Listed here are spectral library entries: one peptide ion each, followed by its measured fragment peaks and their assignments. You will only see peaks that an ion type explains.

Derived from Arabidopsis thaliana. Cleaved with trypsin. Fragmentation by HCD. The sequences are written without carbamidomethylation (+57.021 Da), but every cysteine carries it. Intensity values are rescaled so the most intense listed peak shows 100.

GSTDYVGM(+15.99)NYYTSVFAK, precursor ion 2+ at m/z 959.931
218.149   38 = y2, 228.097   19 = b3-H2O, 343.125   42 = b4-H2O,
361.137   33 = b4, 365.219   88 = y3, 380.144   18 = int TDY,
464.285   21 = y4, 496.202   26 = a5, 506.186   14 = b5-H2O,
524.195   22 = b5, 551.320   34 = y5, 652.367   51 = y6,
815.434   46 = y7, 978.490   28 = y8, 1092.521   31 = y9,
1232.593   100 = y11-CH4SO, 1296.584   71 = y11, 1395.667   24 = y12
Chance of being right: 99%

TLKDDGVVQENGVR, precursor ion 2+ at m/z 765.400
175.119   20 = y1, 187.144   47 = a2, 428.224   7 = y4-NH3,
445.256   16 = y4, 458.262   9 = b4, 574.289   13 = y5,
658.336   28 = y12++, 702.352   30 = y6, 801.421   61 = y7,
957.510   59 = y9, 1072.536   49 = y10, 1170.534   11 = y11-NH3,
1187.563   100 = y11, 1315.661   29 = y12
Chance of being right: 99%

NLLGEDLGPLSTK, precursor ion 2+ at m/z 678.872
129.102   22 = y1-H2O, 147.112   16 = y1, 200.139   100 = a2,
228.134   35 = b2, 335.193   19 = y3, 341.217   29 = b3,
545.332   20 = y5, 602.350   35 = y6, 715.432   28 = y7,
1016.523   57 = y10, 1129.614   28 = y11
Chance of being right: 99%

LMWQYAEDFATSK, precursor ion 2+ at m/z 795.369
136.075   11 = imm Y, 147.113   7 = y1, 159.091   100 = imm W,
217.136   39 = a2, 234.146   9 = y2, 245.132   8 = b2,
335.192   16 = y3, 406.231   15 = y4, 553.295   18 = y5,
668.322   13 = y6, 797.367   19 = y7, 868.405   33 = y8,
1031.460   49 = y9, 1141.531   10 = y10-H2O, 1142.508   23 = y10-NH3,
1159.519   15 = y10
Chance of being right: 99%

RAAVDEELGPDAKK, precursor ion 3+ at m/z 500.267
129.102   59 = y1-H2O, 130.086   13 = y1-NH3, 147.112   24 = y1,
200.139   27 = int AK, 242.150   12 = int AAV, 270.108   19 = int GPD,
279.666   13 = y5++, 299.182   10 = b3, 308.176   11 = y6++,
313.151   10 = b6-NH3++, 341.144   16 = int GPDA, 346.245   19 = y3,
398.252   23 = b4, 461.272   11 = y4, 513.278   84 = b5,
558.323   26 = y5, 614.327   13 = a6, 615.344   68 = y6,
642.320   81 = b6, 728.430   21 = y7, 743.368   46 = a7,
771.363   100 = b7
Chance of being right: 99%